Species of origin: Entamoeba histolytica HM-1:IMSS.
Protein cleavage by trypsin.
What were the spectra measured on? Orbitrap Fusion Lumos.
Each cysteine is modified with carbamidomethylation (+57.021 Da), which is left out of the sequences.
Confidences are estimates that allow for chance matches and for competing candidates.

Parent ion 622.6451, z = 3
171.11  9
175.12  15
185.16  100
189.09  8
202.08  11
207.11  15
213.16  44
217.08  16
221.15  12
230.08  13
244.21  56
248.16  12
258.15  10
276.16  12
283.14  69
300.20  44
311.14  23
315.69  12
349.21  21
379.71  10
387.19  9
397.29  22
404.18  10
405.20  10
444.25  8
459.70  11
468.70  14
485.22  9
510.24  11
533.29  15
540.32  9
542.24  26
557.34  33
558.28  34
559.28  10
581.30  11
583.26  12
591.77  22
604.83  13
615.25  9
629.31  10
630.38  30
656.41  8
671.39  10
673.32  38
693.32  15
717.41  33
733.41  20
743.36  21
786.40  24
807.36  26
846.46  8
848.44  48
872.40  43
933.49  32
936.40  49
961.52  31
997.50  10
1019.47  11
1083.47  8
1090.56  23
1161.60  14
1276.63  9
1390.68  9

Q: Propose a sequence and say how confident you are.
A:
- SDKINDLM[+15.9949]SESPAITTK | 99%

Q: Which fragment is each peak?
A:
y2 248.16
y6++ 315.69
y3 349.21
b4 444.25
y6 630.38
b6 673.32
y7 717.41
b7 786.40
y8 846.46
y9 933.49

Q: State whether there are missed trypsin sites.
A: 1 found, after K3.

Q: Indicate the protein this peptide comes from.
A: Dynamin-1-like protein, putative (EHI_013180, C4LX84), residues 639 to 655; it is shared, with other genes numbering 1.

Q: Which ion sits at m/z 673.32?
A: The peak at m/z 673.32 comes from b6, that is, the first 6 residues (SDKIND), charge 1+.